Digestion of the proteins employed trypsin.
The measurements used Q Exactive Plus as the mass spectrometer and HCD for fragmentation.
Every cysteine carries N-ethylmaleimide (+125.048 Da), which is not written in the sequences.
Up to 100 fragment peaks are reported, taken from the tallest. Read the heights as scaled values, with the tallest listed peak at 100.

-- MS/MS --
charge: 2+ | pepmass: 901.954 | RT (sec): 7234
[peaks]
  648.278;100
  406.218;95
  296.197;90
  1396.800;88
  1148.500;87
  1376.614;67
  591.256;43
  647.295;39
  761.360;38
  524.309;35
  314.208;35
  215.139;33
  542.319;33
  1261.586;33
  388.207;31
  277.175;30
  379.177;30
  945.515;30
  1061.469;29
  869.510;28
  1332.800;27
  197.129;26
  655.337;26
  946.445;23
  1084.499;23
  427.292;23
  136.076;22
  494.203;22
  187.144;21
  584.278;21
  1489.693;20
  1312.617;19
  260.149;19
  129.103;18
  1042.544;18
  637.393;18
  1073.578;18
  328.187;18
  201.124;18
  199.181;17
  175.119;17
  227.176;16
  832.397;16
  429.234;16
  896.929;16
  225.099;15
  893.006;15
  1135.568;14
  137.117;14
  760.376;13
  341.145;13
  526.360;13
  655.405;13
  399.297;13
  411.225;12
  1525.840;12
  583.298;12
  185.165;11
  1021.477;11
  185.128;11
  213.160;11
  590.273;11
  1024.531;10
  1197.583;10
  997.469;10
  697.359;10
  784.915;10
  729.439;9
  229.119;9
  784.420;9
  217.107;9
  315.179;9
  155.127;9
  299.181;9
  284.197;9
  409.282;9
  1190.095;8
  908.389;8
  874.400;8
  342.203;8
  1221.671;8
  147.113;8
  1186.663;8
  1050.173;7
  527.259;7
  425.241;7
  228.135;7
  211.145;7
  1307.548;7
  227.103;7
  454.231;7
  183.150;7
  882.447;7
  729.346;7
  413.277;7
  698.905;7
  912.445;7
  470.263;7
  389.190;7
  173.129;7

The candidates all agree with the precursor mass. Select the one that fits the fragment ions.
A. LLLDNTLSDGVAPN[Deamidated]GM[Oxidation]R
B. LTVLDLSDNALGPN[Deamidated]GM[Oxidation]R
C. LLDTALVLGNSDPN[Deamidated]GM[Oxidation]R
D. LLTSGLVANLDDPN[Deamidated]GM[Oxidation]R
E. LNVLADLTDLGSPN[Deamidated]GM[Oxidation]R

Choose B, LTVLDLSDNALGPN[Deamidated]GM[Oxidation]R. Matched b and y ion counts: 7 for A, 19 for B, 6 for C, 6 for D and 5 for E.

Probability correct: 98%
Peak identities:
ion	m/z
int. TV-CO	173.13
y1	175.12
int. AL	185.13
int. VL-CO	185.17
a2	187.14
b2-H2O	197.13
int. TV	201.12
int. VL	213.16
b2	215.14
int. LD	229.12
b3-H2O	296.20
b3	314.21
y3-CH4SO	315.18
int. VLD	328.19
int. LDL	342.20
y3	379.18
a4	399.30
b4-H2O	409.28
b4	427.29
int. TVLD	429.23
y4	494.20
b5-H2O	524.31
y5-CH4SO	527.26
b5	542.32
y6-CH4SO	584.28
y5	591.26
b6-H2O	637.39
y6	648.28
b6	655.41
y7-CH4SO	697.36
y7	761.36
y8	832.40
y9-CH4SO	882.45
y9	946.45
y10-CH4SO	997.47
b10-H2O	1024.53
b10	1042.54
y10	1061.47
y11-CH4SO	1084.50
y11	1148.50
y12-CH4SO	1197.58
y12	1261.59
y13-CH4SO	1312.62
y13	1376.61
y14	1489.69